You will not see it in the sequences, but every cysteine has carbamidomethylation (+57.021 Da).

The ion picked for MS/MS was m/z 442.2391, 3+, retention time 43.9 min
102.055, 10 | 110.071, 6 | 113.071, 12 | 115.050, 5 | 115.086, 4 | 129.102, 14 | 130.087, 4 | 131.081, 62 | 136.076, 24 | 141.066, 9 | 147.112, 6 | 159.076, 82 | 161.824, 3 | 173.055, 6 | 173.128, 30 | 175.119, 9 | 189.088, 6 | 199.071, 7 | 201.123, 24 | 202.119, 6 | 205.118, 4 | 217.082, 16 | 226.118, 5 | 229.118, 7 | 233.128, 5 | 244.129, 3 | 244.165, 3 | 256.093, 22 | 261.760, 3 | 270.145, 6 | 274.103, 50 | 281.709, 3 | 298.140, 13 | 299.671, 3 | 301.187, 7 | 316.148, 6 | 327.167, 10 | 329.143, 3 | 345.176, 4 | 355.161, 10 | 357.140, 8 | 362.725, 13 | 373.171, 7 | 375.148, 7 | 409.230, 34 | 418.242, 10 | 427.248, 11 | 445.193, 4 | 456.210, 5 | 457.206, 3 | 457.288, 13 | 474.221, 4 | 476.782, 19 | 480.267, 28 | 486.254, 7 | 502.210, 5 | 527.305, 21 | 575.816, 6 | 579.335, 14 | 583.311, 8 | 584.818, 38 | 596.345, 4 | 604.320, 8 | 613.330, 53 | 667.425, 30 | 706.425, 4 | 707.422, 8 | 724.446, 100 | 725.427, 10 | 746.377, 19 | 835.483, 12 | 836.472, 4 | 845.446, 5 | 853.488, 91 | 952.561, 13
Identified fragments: 102.055 -> E immonium | 110.071 -> H immonium | 136.076 -> Y immonium | 175.119 -> y1+ | 205.118 -> y3++ | 226.118 -> b2-H2O+ | 244.129 -> b2+ | 409.230 -> y3+ | 480.267 -> y4+ | 486.254 -> b4+ | 579.335 -> y5+ | 583.311 -> b5+ | 746.377 -> b6+ | 845.446 -> b7+
Top candidate: DKIEPYVAPHR - fairly confident
PTMs: none
Monoisotopic mass: 1323.6935 Da
Mass error: +1.5 ppm
Bond coverage: 7 of 10
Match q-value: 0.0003
Order not fixed by the main ion series: D1-K2, I3-E4, P9-H10
Apparently also in the isolation window: TGDTVEGPIRGPK (3+, m/z 442.90): 147.112 -> y1+ | 159.076 -> b2+ | 244.165 -> y2+ | 274.103 -> b3+ | 301.187 -> y3+ | 457.288 -> y4+ | 474.221 -> b5+ | 667.425 -> y6+ | 724.446 -> y7+ | 853.488 -> y8+ | 952.561 -> y9+

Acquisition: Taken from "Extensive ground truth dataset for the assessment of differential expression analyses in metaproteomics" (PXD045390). Digestion protease: trypsin. Instrument used: Orbitrap Exploris 480. Fragmentation used: HCD.